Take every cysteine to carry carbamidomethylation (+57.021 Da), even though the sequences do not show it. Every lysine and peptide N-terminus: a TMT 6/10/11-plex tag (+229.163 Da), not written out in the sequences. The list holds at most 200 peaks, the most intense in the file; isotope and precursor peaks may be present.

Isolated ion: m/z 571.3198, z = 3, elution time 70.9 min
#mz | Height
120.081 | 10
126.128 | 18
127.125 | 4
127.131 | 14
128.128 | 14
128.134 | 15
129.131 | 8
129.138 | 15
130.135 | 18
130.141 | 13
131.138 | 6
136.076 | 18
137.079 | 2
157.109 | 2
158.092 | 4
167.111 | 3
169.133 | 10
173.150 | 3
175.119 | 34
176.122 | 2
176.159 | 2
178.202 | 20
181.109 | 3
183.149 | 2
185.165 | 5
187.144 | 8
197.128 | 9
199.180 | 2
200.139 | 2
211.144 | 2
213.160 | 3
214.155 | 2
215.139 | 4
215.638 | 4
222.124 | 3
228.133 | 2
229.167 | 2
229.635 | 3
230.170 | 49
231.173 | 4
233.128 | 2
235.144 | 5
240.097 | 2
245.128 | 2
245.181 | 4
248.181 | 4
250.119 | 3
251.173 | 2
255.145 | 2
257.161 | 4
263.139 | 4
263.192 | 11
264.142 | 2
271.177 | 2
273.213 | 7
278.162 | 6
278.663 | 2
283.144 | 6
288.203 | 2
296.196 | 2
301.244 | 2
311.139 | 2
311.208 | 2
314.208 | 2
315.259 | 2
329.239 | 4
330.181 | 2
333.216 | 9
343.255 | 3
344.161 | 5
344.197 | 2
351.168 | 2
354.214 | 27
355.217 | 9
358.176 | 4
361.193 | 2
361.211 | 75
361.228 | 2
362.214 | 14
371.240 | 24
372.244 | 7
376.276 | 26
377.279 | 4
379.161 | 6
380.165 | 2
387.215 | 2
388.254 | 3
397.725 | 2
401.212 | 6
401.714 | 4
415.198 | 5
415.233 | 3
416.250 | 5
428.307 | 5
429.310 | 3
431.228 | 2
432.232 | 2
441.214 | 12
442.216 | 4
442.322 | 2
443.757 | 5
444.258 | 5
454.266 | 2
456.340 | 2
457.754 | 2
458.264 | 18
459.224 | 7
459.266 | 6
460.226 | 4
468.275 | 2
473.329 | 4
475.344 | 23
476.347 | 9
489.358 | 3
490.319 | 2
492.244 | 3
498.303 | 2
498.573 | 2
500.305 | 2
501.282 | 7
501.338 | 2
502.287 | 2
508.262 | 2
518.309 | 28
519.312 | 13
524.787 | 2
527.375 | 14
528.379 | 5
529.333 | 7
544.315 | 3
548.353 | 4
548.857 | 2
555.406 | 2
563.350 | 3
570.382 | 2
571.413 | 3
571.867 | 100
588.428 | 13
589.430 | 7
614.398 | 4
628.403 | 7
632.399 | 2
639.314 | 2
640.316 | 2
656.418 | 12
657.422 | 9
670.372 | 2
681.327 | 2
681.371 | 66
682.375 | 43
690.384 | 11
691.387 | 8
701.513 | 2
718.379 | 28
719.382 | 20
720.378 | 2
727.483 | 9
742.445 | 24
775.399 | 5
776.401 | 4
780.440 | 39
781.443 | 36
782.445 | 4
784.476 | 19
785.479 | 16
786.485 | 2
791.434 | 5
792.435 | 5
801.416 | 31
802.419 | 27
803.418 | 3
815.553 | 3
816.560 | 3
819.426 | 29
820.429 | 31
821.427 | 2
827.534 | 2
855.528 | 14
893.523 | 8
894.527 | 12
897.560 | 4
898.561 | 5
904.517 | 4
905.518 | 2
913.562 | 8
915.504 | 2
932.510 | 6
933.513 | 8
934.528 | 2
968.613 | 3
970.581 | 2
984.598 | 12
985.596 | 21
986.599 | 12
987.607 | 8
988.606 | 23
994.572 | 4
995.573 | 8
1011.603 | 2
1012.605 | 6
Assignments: 175.12 is y1 | 371.24 is y3 | 518.31 is y4 | 681.37 is y5 | 780.44 is y6 | 893.52 is y7 | 994.57 is y8 | 361.21 is b1 | 458.26 is b2 | 718.38 is b4 | 819.43 is b5 | 932.51 is b6 | 157.11 is y1-H2O | 158.09 is y1-NH3 | 257.16 is y2-NH3 | 354.21 is y3-NH3 | 501.28 is y4-NH3 | 801.42 is b5-H2O | 333.22 is a1 | 690.38 is a4 | 791.43 is a5 | 904.52 is a6 | 169.13 is internal PV-CO | 185.17 is internal IV-CO | 187.14 is internal TI-CO | 197.13 is internal PV | 213.16 is internal IV | 215.14 is internal TI | 235.14 is internal VY-CO | 245.13 is internal FP | 263.14 is internal VY | 283.14 is internal YF-CO | 296.20 is internal TIV-H2O | 311.14 is internal YF | 314.21 is internal TIV | 344.20 is internal FPV | 358.18 is internal PPY | 459.22 is internal PPYT | 120.08 is Imm-F | 136.08 is Imm-Y | 230.17 is intact tag | 126.13 is reporter | 127.13 is reporter | 127.13 is reporter | 128.13 is reporter | 128.13 is reporter | 129.13 is reporter | 129.14 is reporter | 130.14 is reporter | 130.14 is reporter | 131.14 is reporter | 137.08 is Imm-Y 13C | 176.12 is y1 13C | 231.17 is intact tag 13C | 355.22 is y3-NH3 13C | 362.21 is b1 13C | 372.24 is y3 13C | 459.27 is b2 13C | 460.23 is internal PPYT 13C | 502.29 is y4-NH3 13C | 519.31 is y4 13C | 682.38 is y5 13C | 691.39 is a4 13C | 719.38 is b4 13C | 781.44 is y6 13C | 782.45 is y6 13C2 | 792.44 is a5 13C | 802.42 is b5-H2O 13C | 803.42 is b5-H2O 13C2 | 905.52 is a6 13C
Shortlist:
1. MPPYTIVYFPVR (prob. 0.99)
Chemical formula: C81[13C]4H127N16[15N]O18S | Cleavages seen: 9 of 11 | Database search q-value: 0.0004 | From protein: Glutathione S-transferase P 1 (Gstp1, P19157) | Residues the ladder does not order: P3-Y4, P10-V11
Probably co-isolated: VVVEQLNLLVK (3+), giving 376.28 is y1 | 428.31 is b2 | 475.34 is y2 | 527.38 is b3 | 588.43 is y3 | 656.42 is b4 | 701.51 is y4 | 784.48 is b5 | 815.55 is y5 | 897.56 is b6 | 1011.60 is b7

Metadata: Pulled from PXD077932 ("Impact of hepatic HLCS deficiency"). The specimen is from Mus musculus. Sample details: run type: fraction series; material: liver; genotype: Hlcs floxed; time: 24 h fasted; tmt mix: eGFP-injected control and iCre-injected Hlcs liver knockout; fraction: 24. Enzyme used for proteolysis: trypsin. The fragmentation method was HCD, and the measurements were made on Orbitrap Fusion Lumos.